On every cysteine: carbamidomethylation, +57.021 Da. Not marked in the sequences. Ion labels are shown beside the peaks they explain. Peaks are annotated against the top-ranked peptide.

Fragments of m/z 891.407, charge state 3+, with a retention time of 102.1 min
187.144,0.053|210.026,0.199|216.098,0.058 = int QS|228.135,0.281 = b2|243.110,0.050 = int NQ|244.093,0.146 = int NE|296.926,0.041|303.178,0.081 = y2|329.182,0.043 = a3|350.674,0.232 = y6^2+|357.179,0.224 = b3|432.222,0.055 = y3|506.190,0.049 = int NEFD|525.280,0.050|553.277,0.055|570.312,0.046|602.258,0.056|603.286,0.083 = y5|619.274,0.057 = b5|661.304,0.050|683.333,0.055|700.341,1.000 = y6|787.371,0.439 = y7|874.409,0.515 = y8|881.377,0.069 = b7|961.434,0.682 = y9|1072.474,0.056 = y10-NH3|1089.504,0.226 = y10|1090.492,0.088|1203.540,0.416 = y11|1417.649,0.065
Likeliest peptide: INEFDFDATTTTLNQSSSPGNEQR
ID confidence: almost certain, 99%
Other possibilities: -
Mods: none
Molecular formula: C111H170N32O45
Monoisotopic mass: 2671.1998 Da
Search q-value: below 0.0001
Observed mass: 2671.199 Da
Order not shown by the fragments: I1-N2, F4-D5, F6-D7, A8-L13, G20-N21, Q23-R24

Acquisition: Proteolytic enzyme: trypsin. Instrument | Q Exactive.